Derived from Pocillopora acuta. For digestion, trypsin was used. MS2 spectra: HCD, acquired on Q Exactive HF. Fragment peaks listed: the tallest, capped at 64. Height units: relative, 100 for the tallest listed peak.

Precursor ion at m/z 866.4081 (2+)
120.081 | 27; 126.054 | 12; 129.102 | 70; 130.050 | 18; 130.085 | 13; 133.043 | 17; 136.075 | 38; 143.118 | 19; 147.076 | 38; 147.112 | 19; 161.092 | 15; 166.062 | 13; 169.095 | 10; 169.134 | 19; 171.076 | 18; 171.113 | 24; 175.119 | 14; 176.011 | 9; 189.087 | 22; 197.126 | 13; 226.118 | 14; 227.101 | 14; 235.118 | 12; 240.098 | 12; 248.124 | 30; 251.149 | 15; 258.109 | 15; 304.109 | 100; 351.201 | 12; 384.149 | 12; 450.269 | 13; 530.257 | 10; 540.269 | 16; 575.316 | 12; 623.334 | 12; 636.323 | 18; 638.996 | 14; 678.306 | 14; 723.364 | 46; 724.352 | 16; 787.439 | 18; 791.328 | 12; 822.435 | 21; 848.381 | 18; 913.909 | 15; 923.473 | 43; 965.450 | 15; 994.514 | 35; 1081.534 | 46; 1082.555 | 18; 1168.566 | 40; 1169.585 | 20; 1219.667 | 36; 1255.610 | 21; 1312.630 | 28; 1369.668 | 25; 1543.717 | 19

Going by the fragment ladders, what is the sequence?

With m/z 866.4081 and charge 2+, the precursor has a neutral mass of 1730.802 Da.

In the y series, reading runs from the C-terminus and begins at water plus a proton (19.018):
y1 147.112: +128.094 = K
y3 351.201: +204.089 = possibly F + G
y4 450.269: +99.068 = V
y? 723.364: +273.095 = possibly C(+57.02) + L/I, or S + W
y? 822.435: +99.071 = V
y? 923.473: +101.038 = T
y? 994.514: +71.041 = A
y? 1081.534: +87.020 = S
y? 1168.566: +87.032 = S
y? 1255.610: +87.044 = S
y? 1312.630: +57.020 = G
y? 1369.668: +57.038 = G
y? 1543.717: +174.049 = perhaps S + S
Gap between the last y ion and the whole peptide (MH+): 188.09 = possibly S + T

Result: <gap 188.09><gap 174.049>GGSSSATV<gap 273.095>V<gap 204.089>K, incomplete where a mass is shown.

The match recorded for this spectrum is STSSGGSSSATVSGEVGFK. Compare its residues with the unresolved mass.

ST accounts for the 188.09 gap (calc. 188.080).
SS accounts for the 174.049 gap (calc. 174.064).
SGE accounts for the 273.095 gap (calc. 273.096).
GF accounts for the 204.089 gap (calc. 204.090).
Peptide mass: 1730.796 Da (calculated).

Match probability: 0.99
Marked peaks:
| m/z | ion |
|---|---|
| 147.112 | y1 |
| 351.201 | y3 |
| 450.269 | y4 |
| 723.364 | y7 |
| 822.435 | y8 |
| 923.473 | y9 |
| 994.514 | y10 |
| 1081.534 | y11 |
| 1168.566 | y12 |
| 1255.610 | y13 |
| 1312.630 | y14 |
| 1369.668 | y15 |
| 1543.717 | y17 |
| 189.087 | b2 |
| 129.102 | y1-18 |
| 130.085 | y1-17 |
| 171.076 | b2-18 |
| 258.109 | b3-18 |
| 161.092 | a2 |
| 248.124 | a3 |
| 120.081 | imm(F) |